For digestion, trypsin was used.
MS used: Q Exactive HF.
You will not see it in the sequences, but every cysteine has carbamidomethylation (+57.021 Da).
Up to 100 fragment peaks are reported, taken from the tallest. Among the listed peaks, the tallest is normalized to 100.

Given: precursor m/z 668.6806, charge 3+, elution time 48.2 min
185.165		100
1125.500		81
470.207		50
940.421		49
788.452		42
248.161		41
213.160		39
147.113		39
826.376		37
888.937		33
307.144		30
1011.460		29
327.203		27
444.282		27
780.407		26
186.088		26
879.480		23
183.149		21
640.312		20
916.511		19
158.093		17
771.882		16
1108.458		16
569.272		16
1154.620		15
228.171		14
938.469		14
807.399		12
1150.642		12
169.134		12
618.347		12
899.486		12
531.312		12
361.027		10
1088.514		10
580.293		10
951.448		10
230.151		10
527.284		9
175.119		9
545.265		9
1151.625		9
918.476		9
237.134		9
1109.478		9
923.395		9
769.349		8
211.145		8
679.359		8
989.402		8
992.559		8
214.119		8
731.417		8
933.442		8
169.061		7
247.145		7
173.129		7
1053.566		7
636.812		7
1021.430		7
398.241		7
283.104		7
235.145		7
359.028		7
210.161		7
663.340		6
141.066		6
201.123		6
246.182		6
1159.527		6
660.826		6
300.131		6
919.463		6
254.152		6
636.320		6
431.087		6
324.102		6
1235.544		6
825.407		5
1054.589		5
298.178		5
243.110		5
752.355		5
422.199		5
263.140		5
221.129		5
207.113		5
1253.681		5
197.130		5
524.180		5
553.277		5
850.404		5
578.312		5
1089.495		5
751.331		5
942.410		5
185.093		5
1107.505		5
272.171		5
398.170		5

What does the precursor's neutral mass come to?
2003.020 Da [(m/z − 1.00728) × 3].

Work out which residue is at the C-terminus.
Lysine (K)

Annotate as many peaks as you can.
147.113	y1
210.161	b2-H2O
211.145	b2-NH3
228.171	b2
230.151	y2-H2O
248.161	y2
298.178	internal PVT
444.282	y4
524.180	internal YACE
527.284	y10++
531.312	y5
618.347	y6
731.417	y7
751.331	b6
771.882	y14++
788.452	y8
807.399	y15++
850.404	b7
888.937	y16++
899.486	y9-NH3
916.511	y9
933.442	b8-H2O
938.469	y17++
951.448	b8
1053.566	y10
1088.514	b9
1154.620	y11
1253.681	y12

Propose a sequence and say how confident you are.
1. KVYACEVTHQGLSSPVTK | 0.99